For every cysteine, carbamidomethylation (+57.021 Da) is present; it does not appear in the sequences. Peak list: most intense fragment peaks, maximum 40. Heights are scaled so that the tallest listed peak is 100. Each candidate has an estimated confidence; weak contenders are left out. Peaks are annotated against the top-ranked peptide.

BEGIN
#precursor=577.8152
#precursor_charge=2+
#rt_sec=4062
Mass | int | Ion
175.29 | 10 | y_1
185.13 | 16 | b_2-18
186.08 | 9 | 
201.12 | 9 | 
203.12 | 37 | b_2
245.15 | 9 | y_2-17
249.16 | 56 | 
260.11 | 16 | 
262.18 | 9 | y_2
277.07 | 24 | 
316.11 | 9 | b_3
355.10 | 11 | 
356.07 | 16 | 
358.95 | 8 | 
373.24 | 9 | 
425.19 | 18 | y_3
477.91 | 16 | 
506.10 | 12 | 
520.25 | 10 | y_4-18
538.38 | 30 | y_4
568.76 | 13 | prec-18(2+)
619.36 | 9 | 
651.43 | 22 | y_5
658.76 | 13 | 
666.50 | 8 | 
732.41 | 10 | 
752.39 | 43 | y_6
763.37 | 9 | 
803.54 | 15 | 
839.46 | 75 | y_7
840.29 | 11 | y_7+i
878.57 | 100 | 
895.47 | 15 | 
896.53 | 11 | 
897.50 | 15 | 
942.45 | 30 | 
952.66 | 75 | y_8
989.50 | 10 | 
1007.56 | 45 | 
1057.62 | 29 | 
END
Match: AMLSTILYSR
Estimated probability: 99%
PTMs: none
Error: -0.6 ppm
Share of listed intensity explained: 43%
Protein's organism: Mus musculus
Observed mass: 1153.616 Da
Order not fixed by the main ion series: A1-M2

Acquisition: The biological source of the sample is Mus musculus. Sample conditions: material: oncogene-expressing (E1A, HRas G12V) mouse embryonic fibroblasts; genotype: Rnf144b knockdown (shRNA); medium: DMEM with 10% FBS. Proteolysis was carried out with trypsin. The instrument in this experiment was Orbitrap Eclipse; ions were fragmented by HCD. Fragment masses are of low resolution, good to about 0.5 m/z.